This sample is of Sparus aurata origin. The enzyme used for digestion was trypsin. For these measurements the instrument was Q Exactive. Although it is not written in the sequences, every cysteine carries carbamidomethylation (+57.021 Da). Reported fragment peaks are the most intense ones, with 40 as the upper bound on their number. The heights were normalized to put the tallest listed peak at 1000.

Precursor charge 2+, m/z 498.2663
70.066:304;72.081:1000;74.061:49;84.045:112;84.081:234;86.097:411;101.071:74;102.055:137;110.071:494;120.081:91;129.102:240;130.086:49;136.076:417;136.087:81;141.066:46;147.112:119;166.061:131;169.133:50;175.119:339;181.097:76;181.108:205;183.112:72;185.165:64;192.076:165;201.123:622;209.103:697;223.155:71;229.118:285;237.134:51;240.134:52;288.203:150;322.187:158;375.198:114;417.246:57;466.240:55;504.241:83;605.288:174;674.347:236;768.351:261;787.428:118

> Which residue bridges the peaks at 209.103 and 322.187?
They sit 113.084 apart, and that matches leucine or isoleucine (L/I) (residue mass 113.084).

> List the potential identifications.
AHIAADEIR
Match probability: 99%

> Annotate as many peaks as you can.
175.119 -> y(1) | 288.203 -> y(2) | 417.246 -> y(3) | 674.347 -> y(6) | 787.428 -> y(7) | 209.103 -> b(2) | 322.187 -> b(3) | 181.108 -> a(2) | 84.045 -> E-H2O immonium | 86.097 -> L/I immonium | 102.055 -> E immonium | 110.071 -> H immonium
Likely co-fragmented peptide: VEYTEAER (2+), giving 229.118 -> b(2) | 375.198 -> y(3) | 504.241 -> y(4) | 605.288 -> y(5) | 768.351 -> y(6)